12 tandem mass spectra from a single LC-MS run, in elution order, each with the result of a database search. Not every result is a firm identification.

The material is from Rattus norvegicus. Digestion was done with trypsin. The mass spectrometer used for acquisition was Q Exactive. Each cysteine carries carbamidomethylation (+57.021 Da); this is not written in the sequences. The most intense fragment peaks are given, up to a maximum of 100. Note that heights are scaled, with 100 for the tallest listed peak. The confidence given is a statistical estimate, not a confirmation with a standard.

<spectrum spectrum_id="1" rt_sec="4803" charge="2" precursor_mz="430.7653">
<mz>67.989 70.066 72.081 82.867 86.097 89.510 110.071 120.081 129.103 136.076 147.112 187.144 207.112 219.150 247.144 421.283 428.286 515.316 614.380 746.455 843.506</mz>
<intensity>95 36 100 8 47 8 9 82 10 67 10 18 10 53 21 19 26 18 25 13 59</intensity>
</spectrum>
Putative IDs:
* VFVSPLAK [85%]
* another sequence or form [15%]
Theoretical neutral mass: 859.5167 Da
Precursor mass error: -0.8 ppm
Cleavages seen: 4 of 7
From protein: Dihydrolipoyllysine-residue acetyltransferase component of pyruvate dehydrogenase complex, mitochondrial (Dlat, P08461)
Precursor neutral mass: 859.516 Da
Annotated peaks:
70.066,immonium P
72.081,immonium V
86.097,immonium L/I
120.081,immonium F
129.103,y1-H2O
147.112,y1
219.150,a2
247.144,b2
428.286,y4
515.316,y5
614.380,y6

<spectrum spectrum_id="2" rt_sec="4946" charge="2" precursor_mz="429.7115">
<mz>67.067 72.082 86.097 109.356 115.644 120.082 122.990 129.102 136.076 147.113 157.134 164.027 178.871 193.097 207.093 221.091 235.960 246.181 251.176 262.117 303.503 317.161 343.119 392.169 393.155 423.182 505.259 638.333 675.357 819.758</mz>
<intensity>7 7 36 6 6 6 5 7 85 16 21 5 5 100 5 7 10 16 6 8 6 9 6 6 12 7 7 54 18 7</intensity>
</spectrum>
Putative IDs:
* GYGFGMVK [45%]
* another sequence or form [55%]
Precursor neutral mass: 857.408 Da
Annotated peaks:
72.082,immonium V
120.082,immonium F
129.102,y1-H2O
136.076,immonium Y
147.113,y1
193.097,a2
221.091,b2
246.181,y2
262.117,internal GFG
638.333,y6

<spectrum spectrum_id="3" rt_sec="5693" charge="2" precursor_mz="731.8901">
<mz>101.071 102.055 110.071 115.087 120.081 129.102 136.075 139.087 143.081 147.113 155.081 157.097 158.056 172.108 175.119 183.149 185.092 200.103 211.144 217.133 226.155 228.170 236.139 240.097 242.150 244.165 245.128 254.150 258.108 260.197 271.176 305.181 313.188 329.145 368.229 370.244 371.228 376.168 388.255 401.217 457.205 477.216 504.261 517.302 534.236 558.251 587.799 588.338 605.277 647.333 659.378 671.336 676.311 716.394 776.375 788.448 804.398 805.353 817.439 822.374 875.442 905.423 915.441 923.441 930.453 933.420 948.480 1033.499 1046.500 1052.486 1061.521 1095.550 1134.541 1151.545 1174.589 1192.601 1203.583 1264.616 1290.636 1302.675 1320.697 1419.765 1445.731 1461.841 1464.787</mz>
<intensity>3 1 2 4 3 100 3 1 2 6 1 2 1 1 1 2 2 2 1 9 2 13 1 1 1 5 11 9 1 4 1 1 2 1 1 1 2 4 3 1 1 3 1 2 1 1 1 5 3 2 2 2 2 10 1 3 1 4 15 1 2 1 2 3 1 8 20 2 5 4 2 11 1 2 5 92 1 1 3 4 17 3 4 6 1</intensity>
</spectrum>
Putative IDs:
* TTAATQTTVATPTAK [35%]
* another sequence or form [65%]
Precursor neutral mass: 1461.766 Da
Annotated peaks:
101.071,immonium Q
129.102,y1-H2O
147.113,y1
185.092,b2-H2O
517.302,y5
588.338,y6
776.375,b8
788.448,y8
875.442,b9

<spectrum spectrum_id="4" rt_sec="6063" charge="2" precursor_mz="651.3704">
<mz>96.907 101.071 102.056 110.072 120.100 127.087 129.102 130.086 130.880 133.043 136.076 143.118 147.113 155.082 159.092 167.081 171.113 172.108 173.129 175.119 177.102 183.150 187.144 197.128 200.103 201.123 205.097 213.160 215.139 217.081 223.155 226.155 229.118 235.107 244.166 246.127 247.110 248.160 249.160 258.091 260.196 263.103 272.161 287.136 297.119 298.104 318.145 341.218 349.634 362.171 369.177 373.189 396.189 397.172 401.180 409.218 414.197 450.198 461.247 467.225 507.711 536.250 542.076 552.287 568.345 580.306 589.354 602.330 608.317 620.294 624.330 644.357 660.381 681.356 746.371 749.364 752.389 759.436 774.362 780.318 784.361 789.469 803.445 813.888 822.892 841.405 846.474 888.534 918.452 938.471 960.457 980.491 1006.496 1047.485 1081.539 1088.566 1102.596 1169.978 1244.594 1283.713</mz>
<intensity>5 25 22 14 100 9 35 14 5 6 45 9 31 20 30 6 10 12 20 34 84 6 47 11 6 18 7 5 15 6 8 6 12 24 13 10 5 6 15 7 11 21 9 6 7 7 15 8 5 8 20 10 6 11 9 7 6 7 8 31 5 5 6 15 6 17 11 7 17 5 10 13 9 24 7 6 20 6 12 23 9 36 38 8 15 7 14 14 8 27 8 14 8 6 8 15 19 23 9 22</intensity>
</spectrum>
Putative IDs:
* QADVVSLTEVIK [90%]
Theoretical neutral mass: 1300.7238 Da
Precursor mass error: +1.9 ppm
Cleavages seen: 6 of 11
Precursor neutral mass: 1300.726 Da
Annotated peaks:
101.071,a1
102.056,immonium E
129.102,y1-H2O
130.086,y1-NH3
147.113,y1
172.108,a2
200.103,b2
260.196,y2
287.136,a3
297.119,b3-H2O
298.104,b3-NH3
396.189,b4-H2O
397.172,b4-NH3
414.197,b4
589.354,y5
789.469,y7
888.534,y8

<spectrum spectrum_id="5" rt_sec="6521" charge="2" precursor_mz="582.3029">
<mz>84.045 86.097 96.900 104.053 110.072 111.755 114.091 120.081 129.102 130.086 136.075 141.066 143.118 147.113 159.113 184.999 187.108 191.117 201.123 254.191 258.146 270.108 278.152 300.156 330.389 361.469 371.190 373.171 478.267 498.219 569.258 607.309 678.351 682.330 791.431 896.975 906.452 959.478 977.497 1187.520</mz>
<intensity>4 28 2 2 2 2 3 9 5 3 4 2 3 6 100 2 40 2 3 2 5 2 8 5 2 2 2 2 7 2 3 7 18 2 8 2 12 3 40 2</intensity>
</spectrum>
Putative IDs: none found
Precursor neutral mass: 1162.591 Da

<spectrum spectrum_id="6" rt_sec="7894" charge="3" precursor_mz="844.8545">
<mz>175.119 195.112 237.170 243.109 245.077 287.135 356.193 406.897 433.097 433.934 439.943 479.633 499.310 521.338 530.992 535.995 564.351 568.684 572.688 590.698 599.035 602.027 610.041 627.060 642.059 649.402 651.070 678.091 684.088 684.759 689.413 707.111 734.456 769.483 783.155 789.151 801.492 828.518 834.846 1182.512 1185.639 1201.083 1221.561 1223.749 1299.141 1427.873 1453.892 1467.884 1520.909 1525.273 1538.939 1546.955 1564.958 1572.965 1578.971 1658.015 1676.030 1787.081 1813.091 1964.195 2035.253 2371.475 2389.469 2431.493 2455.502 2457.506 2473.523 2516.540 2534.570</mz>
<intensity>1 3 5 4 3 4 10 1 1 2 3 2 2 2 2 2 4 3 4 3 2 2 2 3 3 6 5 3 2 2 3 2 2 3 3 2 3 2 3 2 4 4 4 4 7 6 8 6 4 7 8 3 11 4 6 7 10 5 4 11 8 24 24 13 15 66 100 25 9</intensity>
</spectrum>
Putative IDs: unassigned
Precursor neutral mass: 2531.542 Da

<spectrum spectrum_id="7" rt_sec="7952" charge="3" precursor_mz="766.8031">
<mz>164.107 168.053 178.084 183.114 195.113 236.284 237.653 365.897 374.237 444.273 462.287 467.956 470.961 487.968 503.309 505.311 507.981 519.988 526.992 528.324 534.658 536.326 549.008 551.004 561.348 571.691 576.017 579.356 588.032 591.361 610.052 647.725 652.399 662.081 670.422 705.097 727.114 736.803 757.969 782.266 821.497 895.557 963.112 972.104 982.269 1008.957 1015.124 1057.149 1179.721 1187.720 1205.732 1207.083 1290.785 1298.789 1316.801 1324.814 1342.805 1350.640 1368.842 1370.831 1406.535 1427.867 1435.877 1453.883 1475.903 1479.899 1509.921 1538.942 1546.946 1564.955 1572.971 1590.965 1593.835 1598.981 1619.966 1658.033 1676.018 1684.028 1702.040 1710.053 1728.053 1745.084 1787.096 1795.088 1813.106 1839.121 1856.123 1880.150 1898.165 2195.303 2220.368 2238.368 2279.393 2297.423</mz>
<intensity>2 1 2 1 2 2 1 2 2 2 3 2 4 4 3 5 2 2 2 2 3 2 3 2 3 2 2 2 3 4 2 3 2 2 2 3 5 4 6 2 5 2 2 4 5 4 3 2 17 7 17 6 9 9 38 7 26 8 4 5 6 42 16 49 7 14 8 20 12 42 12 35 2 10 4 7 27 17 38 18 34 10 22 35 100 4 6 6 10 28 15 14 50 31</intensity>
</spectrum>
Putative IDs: unknown
Precursor neutral mass: 2297.387 Da

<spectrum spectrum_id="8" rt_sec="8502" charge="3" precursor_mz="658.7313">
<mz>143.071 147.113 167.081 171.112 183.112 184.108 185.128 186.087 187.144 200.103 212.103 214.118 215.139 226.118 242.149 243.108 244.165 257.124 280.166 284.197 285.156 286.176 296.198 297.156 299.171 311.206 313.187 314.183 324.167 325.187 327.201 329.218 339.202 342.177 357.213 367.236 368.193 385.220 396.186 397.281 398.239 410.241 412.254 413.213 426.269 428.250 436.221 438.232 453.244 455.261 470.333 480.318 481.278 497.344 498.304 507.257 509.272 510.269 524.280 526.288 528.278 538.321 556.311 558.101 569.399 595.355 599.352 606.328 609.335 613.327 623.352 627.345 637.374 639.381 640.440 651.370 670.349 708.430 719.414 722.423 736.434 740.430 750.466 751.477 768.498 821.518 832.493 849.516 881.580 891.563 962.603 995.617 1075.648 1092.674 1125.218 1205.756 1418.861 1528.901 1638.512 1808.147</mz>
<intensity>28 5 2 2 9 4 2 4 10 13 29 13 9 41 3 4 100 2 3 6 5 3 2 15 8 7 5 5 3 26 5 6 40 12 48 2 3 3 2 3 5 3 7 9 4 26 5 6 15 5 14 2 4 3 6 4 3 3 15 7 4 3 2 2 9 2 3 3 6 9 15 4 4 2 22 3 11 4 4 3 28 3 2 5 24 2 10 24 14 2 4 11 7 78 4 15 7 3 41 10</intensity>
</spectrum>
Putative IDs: unidentified
Precursor neutral mass: 1973.172 Da

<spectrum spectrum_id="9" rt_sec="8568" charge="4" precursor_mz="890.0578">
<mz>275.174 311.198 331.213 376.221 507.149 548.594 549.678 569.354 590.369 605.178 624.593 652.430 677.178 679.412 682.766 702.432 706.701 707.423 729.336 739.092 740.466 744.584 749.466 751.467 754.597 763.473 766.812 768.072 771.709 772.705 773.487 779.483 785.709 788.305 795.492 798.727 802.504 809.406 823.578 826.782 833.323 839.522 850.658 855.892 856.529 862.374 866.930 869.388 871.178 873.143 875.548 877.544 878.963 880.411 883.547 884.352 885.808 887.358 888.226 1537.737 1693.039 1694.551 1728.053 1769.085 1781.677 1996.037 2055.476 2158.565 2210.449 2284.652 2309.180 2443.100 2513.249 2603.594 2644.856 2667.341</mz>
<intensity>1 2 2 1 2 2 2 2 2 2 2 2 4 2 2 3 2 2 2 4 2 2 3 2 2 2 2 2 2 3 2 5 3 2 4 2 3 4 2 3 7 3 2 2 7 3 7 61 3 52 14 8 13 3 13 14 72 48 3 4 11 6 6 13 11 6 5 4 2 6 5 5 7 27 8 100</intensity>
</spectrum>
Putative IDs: not identified
Precursor neutral mass: 3556.202 Da

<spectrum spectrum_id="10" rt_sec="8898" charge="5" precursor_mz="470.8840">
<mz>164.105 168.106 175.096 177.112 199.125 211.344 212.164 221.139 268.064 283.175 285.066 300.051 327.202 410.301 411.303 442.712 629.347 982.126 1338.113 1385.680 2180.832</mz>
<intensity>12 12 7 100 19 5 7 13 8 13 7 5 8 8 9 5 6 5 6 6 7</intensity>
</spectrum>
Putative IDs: no reliable match
Precursor neutral mass: 2349.384 Da

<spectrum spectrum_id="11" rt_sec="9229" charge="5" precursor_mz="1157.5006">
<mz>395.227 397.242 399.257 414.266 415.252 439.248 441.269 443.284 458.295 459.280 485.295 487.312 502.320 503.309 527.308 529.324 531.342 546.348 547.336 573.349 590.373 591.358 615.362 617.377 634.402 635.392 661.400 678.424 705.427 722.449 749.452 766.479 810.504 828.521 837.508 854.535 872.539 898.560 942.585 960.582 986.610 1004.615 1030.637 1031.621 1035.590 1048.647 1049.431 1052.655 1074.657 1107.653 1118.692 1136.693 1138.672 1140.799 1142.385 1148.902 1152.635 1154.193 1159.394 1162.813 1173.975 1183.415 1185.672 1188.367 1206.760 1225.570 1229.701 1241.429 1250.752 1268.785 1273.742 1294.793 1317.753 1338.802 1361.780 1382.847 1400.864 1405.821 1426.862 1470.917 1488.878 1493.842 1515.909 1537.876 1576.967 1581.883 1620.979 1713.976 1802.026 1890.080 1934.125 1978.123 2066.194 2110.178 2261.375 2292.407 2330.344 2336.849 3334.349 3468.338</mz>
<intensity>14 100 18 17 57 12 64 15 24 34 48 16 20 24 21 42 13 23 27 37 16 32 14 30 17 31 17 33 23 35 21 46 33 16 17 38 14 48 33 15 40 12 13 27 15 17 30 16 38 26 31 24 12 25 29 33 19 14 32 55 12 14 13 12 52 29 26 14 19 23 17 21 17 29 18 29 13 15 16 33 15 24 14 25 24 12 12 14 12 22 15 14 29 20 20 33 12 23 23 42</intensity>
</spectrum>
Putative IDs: not identified
Precursor neutral mass: 5782.467 Da

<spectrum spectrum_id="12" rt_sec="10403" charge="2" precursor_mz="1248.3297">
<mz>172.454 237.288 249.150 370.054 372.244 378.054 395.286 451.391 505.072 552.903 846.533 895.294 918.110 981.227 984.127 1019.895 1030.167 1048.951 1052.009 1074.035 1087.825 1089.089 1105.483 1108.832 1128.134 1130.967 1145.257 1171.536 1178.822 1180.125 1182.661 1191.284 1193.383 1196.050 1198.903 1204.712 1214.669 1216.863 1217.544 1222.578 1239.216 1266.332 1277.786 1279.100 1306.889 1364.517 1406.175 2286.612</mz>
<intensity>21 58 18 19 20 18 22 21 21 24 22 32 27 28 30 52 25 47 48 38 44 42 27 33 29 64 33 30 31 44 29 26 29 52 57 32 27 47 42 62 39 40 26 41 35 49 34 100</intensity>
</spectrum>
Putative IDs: none found
Precursor neutral mass: 2494.645 Da